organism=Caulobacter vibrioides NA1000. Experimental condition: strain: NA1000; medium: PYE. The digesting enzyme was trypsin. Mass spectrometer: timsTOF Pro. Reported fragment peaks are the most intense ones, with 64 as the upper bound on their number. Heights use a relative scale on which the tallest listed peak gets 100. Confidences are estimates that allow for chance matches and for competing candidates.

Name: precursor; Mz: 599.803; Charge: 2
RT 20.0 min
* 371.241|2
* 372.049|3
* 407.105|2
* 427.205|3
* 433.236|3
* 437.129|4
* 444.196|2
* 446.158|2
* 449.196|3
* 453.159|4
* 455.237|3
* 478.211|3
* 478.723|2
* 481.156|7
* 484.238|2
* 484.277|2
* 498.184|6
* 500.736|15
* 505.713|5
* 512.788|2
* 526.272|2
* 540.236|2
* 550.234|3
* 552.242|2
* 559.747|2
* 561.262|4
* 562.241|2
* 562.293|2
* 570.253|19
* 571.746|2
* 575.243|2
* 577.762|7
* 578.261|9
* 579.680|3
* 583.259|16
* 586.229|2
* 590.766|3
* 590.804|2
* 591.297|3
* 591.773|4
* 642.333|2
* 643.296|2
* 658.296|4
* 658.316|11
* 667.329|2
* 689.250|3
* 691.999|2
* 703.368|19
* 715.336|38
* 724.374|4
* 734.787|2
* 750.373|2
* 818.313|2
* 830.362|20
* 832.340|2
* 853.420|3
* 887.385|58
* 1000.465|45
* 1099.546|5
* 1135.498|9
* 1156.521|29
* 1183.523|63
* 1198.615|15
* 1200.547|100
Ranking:
#1 VVIGDGPQREE (prob. 0.99)
Modified residues: none | Molecular formula: C50H83N15O19 | Calculated monoisotopic mass: 1197.5990 Da | Cleavages seen: 7 of 10 | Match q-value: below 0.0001 | Source protein: GT1-family glycosyltransferase (CCNA_03455, A0A0H3CEZ7) | Protein positions: 211-221 | Species: Caulobacter vibrioides | Residues whose order the peaks leave open: Q8-E11
Fragment matches:
y8++ 444.196
b5 484.277
y9++ 500.736
y4 561.262
parent-H2O++ 590.804
parent-NH3++ 591.297
y5 658.316
y6 715.336
y7 830.362
y8 887.385
y9 1000.465
y10 1099.546